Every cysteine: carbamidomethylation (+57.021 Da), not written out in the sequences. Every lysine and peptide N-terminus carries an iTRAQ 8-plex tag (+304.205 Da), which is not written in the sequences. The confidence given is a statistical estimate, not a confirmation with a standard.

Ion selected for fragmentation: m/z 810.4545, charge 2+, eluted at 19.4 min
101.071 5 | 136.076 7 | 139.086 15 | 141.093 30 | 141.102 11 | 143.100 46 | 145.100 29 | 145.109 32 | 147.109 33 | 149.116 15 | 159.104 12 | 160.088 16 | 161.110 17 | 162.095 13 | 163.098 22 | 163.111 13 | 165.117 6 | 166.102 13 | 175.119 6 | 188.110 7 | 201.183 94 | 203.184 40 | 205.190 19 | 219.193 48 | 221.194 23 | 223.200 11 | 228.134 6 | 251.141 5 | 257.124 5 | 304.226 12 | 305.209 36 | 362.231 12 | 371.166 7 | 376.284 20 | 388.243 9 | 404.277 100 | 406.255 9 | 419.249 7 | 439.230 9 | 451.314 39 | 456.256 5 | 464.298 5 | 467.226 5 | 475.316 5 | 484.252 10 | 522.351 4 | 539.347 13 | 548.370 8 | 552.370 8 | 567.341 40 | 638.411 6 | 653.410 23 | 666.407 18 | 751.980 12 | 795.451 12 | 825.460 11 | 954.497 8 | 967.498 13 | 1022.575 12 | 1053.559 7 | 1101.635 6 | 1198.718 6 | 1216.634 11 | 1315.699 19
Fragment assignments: immonium Y at 136.076, intact tag at 305.209, a1 at 376.284, b1 at 404.277, y1 at 451.314, a2 at 539.347, y2 at 552.370, b2 at 567.341, a3 at 638.411, y3 at 653.410, b3 at 666.407, b4 at 795.451, y5 at 825.460, y6 at 954.497, b6 at 967.498, y7 at 1053.559, y8 at 1216.634
Top candidate: VYVEGDTTK
Est. probability: 99%
Next best: none close
Modified residues: only the fixed ones
Theoretical neutral mass: 1618.9028 Da
Mass error: -5.1 ppm
Explained intensity: 33%
Backbone bonds with an ion: 7 of 8
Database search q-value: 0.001
Taxon: Microcystis aeruginosa
Measured neutral mass: 1618.894 Da

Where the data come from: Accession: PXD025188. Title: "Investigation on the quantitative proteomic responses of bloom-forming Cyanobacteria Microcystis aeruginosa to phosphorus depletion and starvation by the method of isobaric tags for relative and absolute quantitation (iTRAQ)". Sample source (organism): Microcystis aeruginosa. Sample details: strain: FACHB-905; material: cells; medium: BG-11 with varied phosphorus; time: 7 days; mixed conditions: phosphorus 5.4 mg/L (2 replicates), 0.054 mg/L (3 replicates), 0 mg/L (3 replicates); fraction: SCX fraction 6. Protease: trypsin. Instrument: Q Exactive HF; fragmentation: HCD.